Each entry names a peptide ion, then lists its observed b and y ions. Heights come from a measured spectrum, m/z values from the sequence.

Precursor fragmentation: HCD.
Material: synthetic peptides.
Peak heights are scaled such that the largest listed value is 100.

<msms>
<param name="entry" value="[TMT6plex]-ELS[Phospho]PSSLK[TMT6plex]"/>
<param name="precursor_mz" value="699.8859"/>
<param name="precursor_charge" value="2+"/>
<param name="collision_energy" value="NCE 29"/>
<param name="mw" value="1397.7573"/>
<x>359.213 376.276 472.297 489.360 576.392 639.295 663.424 760.477 927.475 1040.559</x>
<RelativeIntensity>38.0 28.0 22.0 11.0 14.0 5.0 4.0 100.0 2.0 2.0</RelativeIntensity>
<assignment>"b1" "y1" "b2" "y2" "y3" "b3" "y4" "y5" "y6" "y7"</assignment>
</msms>

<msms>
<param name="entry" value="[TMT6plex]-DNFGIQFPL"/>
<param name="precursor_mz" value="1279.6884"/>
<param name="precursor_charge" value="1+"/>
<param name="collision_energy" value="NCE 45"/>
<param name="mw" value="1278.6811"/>
<x>229.155 345.197 459.240 606.308 663.330 776.414 904.473</x>
<RelativeIntensity>16.0 70.0 64.0 46.0 100.0 16.0 5.0</RelativeIntensity>
<assignment>"y2" "b1" "b2" "b3" "b4" "b5" "b6"</assignment>
</msms>

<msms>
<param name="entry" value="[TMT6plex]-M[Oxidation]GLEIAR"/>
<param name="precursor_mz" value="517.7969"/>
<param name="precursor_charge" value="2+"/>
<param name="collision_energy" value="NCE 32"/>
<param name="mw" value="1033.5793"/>
<x>175.119 246.156 359.240 377.206 434.227 488.283 547.311 601.367 658.388 676.354 789.438 860.475</x>
<RelativeIntensity>100.0 5.0 45.0 9.0 2.0 5.0 7.0 4.0 40.0 48.0 26.0 21.0</RelativeIntensity>
<assignment>"y1" "y2" "y3" "b1" "b2" "y4" "b3" "y5" "y6" "b4" "b5" "b6"</assignment>
</msms>

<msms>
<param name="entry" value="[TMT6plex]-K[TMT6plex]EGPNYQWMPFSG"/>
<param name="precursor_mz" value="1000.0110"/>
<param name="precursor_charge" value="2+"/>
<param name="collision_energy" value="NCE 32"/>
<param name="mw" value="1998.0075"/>
<x>163.071 310.140 407.193 538.233 574.329 587.428 638.359 716.471 731.398 773.492 796.918 845.445 918.979 984.588 1147.651 1275.710 1461.789 1592.830</x>
<RelativeIntensity>1.0 5.0 28.0 6.0 13.0 6.0 100.0 7.0 58.0 3.0 27.0 1.0 1.0 3.0 4.0 10.0 6.0 4.0</RelativeIntensity>
<assignment>"y2" "y3" "y4" "y5" "b6(2+)" "b1" "b7(2+)" "b2" "b8(2+)" "b3" "b9(2+)" "b10(2+)" "b11(2+)" "b5" "b6" "b7" "b8" "b9"</assignment>
</msms>

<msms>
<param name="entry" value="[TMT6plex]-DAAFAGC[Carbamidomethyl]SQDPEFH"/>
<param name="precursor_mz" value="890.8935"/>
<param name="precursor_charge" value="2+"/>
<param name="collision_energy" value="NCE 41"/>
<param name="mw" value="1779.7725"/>
<x>156.077 303.145 345.197 416.234 432.188 487.271 529.241 634.340 705.377 762.398 922.429 1009.461 1137.520 1252.547</x>
<RelativeIntensity>100.0 31.0 30.0 33.0 3.0 54.0 11.0 42.0 21.0 17.0 7.0 3.0 1.0 6.0</RelativeIntensity>
<assignment>"y1" "y2" "b1" "b2" "y3" "b3" "y4" "b4" "b5" "b6" "b7" "b8" "b9" "b10"</assignment>
</msms>

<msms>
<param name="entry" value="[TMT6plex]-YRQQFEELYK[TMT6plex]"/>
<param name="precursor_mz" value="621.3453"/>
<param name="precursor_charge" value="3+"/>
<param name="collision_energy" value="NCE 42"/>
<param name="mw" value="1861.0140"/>
<x>270.173 275.171 339.200 376.276 393.234 403.230 476.764 539.339 541.285 549.335 605.806 652.423 662.348 677.393 743.880 781.466 805.452 910.508 1057.577 1081.563 1210.605 1323.689</x>
<RelativeIntensity>3.0 18.0 19.0 99.0 16.0 14.0 6.0 100.0 51.0 19.0 80.0 40.0 17.0 15.0 4.0 27.0 7.0 15.0 7.0 9.0 21.0 4.0</RelativeIntensity>
<assignment>"y2(2+)" "b2(2+)" "b3(2+)" "y1" "b1" "b4(2+)" "b5(2+)" "y2" "b6(2+)" "b2" "b7(2+)" "y3" "b8(2+)" "b3" "b9(2+)" "y4" "b4" "y5" "y6" "b6" "b7" "b8"</assignment>
</msms>

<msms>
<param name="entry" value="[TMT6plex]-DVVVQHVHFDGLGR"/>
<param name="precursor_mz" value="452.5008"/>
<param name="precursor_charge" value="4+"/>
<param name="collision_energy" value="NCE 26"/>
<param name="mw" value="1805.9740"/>
<x>175.119 232.140 332.674 345.197 346.514 381.887 389.200 401.204 402.246 422.223 430.910 444.266 450.738 454.264 455.246 469.252 488.269 503.798 517.273 519.267 543.334 572.327 583.297 632.831 642.402 664.341 682.365 703.375 731.886 770.461 801.400 900.469 907.520 1006.588 1037.528</x>
<RelativeIntensity>2.0 9.0 7.0 10.0 6.0 5.0 3.0 9.0 40.0 14.0 2.0 86.0 15.0 16.0 2.0 26.0 5.0 16.0 30.0 56.0 100.0 33.0 28.0 48.0 24.0 18.0 3.0 2.0 5.0 9.0 27.0 9.0 2.0 3.0 2.0</RelativeIntensity>
<assignment>"y1" "y2" "y6(2+)" "b1" "y9(3+)" "b8(3+)" "y10(3+)" "y7(2+)" "y4" "y11(3+)" "b9(3+)" "b2" "y8(2+)" "b6(2+)" "y12(3+)" "b10(3+)" "y13(3+)" "b7(2+)" "y5" "y9(2+)" "b3" "b8(2+)" "y10(2+)" "y11(2+)" "b4" "y6" "y12(2+)" "b10(2+)" "b11(2+)" "b5" "y7" "y8" "b6" "b7" "y9"</assignment>
</msms>

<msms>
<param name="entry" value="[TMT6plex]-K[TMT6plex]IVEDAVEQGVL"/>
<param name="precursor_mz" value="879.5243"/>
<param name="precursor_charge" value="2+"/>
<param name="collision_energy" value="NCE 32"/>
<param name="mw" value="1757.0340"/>
<x>132.102 231.170 416.250 557.847 587.428 607.381 671.903 700.512 735.932 764.443 799.581 813.977 928.623 1043.650 1114.687 1213.756 1342.798 1470.857</x>
<RelativeIntensity>3.0 4.0 4.0 78.0 11.0 71.0 87.0 5.0 64.0 100.0 5.0 17.0 4.0 13.0 13.0 13.0 8.0 1.0</RelativeIntensity>
<assignment>"y1" "y2" "y4" "b6(2+)" "b1" "b7(2+)" "b8(2+)" "b2" "b9(2+)" "b10(2+)" "b3" "b11(2+)" "b4" "b5" "b6" "b7" "b8" "b9"</assignment>
</msms>

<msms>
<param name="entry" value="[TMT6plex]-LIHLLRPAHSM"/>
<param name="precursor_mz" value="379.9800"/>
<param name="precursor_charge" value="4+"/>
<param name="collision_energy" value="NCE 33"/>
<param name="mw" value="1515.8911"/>
<x>150.058 237.090 297.202 325.894 343.254 353.744 354.527 358.245 374.149 381.924 406.216 410.286 427.610 456.338 456.621 462.758 488.337 531.287 536.863 542.239 572.382 593.397 640.911 698.340 706.481 811.424 819.565 924.508</x>
<RelativeIntensity>38.0 19.0 38.0 4.0 85.0 9.0 1.0 3.0 3.0 7.0 3.0 6.0 6.0 100.0 12.0 6.0 15.0 2.0 8.0 3.0 61.0 23.0 4.0 2.0 4.0 5.0 3.0 3.0</RelativeIntensity>
<assignment>"y1" "y2" "b3(2+)" "b6(3+)" "b1" "b4(2+)" "y9(3+)" "b7(3+)" "y3" "b8(3+)" "y7(2+)" "b5(2+)" "b9(3+)" "b2" "b10(3+)" "y8(2+)" "b6(2+)" "y9(2+)" "b7(2+)" "y5" "b8(2+)" "b3" "b9(2+)" "y6" "b4" "y7" "b5" "y8"</assignment>
</msms>

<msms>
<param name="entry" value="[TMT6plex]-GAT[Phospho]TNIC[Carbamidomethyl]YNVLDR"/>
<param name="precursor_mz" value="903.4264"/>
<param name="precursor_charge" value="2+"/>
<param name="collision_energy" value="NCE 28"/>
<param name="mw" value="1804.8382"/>
<x>175.119 287.192 290.146 358.229 403.230 502.298 539.243 616.341 754.333 779.405 867.417 939.435 1027.448 1052.519 1166.562 1267.610 1403.623 1631.734</x>
<RelativeIntensity>100.0 12.0 8.0 22.0 9.0 8.0 24.0 10.0 10.0 12.0 19.0 30.0 7.0 15.0 19.0 79.0 7.0 19.0</RelativeIntensity>
<assignment>"y1" "b1" "y2" "b2" "y3" "y4" "b3" "y5" "b5" "y6" "b6" "y7" "b7" "y8" "y9" "y10" "b10" "b12"</assignment>
</msms>

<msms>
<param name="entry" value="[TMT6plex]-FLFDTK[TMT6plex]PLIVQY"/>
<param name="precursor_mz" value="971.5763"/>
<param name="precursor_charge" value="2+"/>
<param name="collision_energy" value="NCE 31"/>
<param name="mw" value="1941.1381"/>
<x>310.140 377.239 409.208 490.323 605.865 637.391 654.392 710.934 732.429 752.418 767.476 817.010 853.466 881.039 1089.687 1190.735 1210.724 1305.762 1307.776 1420.860 1452.830 1533.944 1565.914 1633.013</x>
<RelativeIntensity>4.0 16.0 2.0 13.0 27.0 8.0 6.0 61.0 7.0 36.0 100.0 77.0 5.0 52.0 4.0 14.0 13.0 5.0 1.0 5.0 7.0 6.0 6.0 4.0</RelativeIntensity>
<assignment>"y2" "b1" "y3" "b2" "b6(2+)" "b3" "b7(2+)" "b8(2+)" "y6" "b4" "b9(2+)" "b10(2+)" "b5" "b11(2+)" "y7" "y8" "b6" "y9" "b7" "b8" "y10" "b9" "y11" "b10"</assignment>
</msms>